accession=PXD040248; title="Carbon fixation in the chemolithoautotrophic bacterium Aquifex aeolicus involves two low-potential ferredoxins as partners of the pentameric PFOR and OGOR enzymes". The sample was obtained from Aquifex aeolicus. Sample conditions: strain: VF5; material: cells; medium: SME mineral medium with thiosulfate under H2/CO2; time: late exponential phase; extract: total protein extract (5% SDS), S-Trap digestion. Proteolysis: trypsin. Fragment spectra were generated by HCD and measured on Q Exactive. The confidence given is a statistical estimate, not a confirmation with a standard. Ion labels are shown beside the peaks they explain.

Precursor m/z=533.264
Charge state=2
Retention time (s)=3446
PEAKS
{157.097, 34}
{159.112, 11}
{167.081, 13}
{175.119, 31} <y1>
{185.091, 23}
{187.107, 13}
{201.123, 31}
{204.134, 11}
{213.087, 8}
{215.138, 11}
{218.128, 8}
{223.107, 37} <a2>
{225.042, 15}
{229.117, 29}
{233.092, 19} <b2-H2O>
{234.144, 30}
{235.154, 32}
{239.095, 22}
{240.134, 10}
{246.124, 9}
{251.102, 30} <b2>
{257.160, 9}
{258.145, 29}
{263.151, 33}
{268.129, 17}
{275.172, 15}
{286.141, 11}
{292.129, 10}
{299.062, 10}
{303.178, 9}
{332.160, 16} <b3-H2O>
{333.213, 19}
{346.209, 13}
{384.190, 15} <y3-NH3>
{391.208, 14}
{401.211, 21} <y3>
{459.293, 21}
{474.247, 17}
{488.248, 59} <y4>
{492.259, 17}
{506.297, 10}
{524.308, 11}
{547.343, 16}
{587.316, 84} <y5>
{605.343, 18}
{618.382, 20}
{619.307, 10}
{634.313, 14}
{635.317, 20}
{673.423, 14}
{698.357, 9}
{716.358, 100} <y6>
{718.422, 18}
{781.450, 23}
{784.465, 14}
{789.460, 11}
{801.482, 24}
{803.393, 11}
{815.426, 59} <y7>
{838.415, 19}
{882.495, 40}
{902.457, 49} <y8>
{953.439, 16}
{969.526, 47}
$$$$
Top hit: YSVEVSPER, 99%
Elemental formula: C46H72N12O17; Calculated monoisotopic mass: 1064.5138 Da; Share of listed intensity explained: 36%; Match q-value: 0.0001; Organism: Aquifex aeolicus